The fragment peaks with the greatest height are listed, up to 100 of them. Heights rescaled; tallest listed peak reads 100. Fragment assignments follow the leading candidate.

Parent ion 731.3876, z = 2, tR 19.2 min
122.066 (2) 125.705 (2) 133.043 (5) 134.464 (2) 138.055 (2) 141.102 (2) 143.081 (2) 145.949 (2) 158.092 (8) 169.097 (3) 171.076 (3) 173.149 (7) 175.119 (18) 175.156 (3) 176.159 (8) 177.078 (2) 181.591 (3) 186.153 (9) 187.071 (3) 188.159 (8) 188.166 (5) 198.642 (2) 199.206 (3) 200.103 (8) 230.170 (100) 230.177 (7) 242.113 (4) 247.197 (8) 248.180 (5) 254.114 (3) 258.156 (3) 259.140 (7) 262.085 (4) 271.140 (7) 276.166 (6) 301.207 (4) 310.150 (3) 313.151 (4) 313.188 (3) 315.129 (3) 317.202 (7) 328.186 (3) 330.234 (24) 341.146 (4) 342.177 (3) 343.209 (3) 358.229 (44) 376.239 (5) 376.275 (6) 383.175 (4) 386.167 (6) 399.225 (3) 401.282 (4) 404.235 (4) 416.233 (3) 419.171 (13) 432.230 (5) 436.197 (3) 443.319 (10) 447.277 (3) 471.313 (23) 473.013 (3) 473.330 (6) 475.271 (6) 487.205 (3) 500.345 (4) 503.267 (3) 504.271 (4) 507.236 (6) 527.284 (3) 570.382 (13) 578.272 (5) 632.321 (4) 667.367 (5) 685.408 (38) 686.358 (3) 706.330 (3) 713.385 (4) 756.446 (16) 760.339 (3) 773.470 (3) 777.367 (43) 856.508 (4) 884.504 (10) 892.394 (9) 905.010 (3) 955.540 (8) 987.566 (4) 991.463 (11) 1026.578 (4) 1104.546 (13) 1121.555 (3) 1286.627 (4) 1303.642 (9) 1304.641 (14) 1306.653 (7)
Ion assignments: 175.119 is y1 | 276.166 is y2 | 436.197 is y3 | 507.236 is y4 | 578.272 is y5 | 706.330 is y6 | 777.367 is y7 | 892.394 is y8 | 991.463 is y9 | 1104.546 is y10 | 358.229 is b1 | 471.313 is b2 | 570.382 is b3 | 685.408 is b4 | 756.446 is b5 | 884.504 is b6 | 955.540 is b7 | 1026.578 is b8 | 158.092 is y1-17 | 258.156 is y2-18 | 259.140 is y2-17 | 419.171 is y3-17 | 760.339 is y7-17 | 330.234 is a1 | 443.319 is a2 | 856.508 is a6 | 143.081 is int AA | 187.071 is int DA | 200.103 is int AQ | 262.085 is int C(cam)T | 271.140 is int AQA | 315.129 is int DAQ | 328.186 is int IVD | 342.177 is int AQAA | 386.167 is int DAQA | 399.225 is int IVDA | 133.043 is immonium C(cam) | 230.170 is whole tag
Peptide call: (tmt)-QIVDAQAAC(cam)TR
ID confidence: secure, 99%
Other candidates: none close
Mods: a TMT 6/10/11-plex tag on the N-terminus and carbamidomethylation on C9
Theoretical neutral mass: 1460.7609 Da
Error: -0.1 ppm
Share of listed intensity explained: 66%
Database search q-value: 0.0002
Neutral mass: 1460.761 Da
Residues the ladder does not order: none

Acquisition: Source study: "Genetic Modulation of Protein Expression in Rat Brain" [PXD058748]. This one is from Rattus norvegicus. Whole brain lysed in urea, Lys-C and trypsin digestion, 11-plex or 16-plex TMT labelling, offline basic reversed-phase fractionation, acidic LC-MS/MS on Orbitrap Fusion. Experimental condition: material: whole brain. Proteolysis was carried out with trypsin. MS instrument: Orbitrap Fusion | fragmentation: HCD.